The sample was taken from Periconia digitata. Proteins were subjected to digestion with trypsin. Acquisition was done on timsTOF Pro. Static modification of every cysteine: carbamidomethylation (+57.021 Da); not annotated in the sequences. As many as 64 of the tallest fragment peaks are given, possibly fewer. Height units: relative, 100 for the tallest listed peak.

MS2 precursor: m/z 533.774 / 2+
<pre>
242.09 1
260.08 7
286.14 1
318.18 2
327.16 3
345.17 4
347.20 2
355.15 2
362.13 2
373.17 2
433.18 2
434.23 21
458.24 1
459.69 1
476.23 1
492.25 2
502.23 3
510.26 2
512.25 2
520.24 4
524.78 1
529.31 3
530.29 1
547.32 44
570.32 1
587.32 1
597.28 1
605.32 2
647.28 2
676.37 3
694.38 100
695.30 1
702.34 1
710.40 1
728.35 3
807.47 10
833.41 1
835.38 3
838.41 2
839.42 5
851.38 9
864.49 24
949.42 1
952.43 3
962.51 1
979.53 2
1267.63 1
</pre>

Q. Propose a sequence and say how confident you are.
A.
1) SDGLFLSTAR, 0.99

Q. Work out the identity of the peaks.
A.
260.08: b3
286.14: internal DGL
318.18: internal GLF
347.20: y3
355.15: b4-18
373.17: b4
434.23: y4
502.23: b5-18
520.24: b5
524.78: p-18^2
529.31: y5-18
530.29: y5-17
547.32: y5
676.37: y6-18
694.38: y6
702.34: b7-18
807.47: y7
864.49: y8
979.53: y9